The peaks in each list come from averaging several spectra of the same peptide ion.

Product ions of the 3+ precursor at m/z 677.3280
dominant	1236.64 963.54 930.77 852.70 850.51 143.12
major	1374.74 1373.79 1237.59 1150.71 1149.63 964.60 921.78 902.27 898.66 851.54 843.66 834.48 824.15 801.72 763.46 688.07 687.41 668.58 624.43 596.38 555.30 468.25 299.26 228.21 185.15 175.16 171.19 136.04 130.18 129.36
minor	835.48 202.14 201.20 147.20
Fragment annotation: 930.77: y16++, 143.12: a2, 850.51: y7, 852.70: y14++, 1236.64: y10, 963.54: y8, 1149.63: y9, 1373.79: y11, 1237.59: y10 isotope, 175.16: y1, 171.19: b2, 763.46: y6, 902.27: y15++, 228.21: b3, 851.54: y7 isotope, 1150.71: y9 isotope, 843.66: y14-H2O++, 299.26: a4, 1374.74: y11 isotope, 964.60: y8 isotope, 687.41: y11++, 824.15: y13++
Call: GLGVGC(+57.02)IHSWLSSNQMQR 99%
Modifications: carbamidomethylation on C6
Chemical formula: C85H136N28O26S2
Intensity explained: 72%
Order taken from the database: G1-L2, C6-I7, S13-Q17

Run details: Sample organism: Zea mays. Fragment ions were generated by HCD. Expect fragment mass errors of up to 0.5 m/z.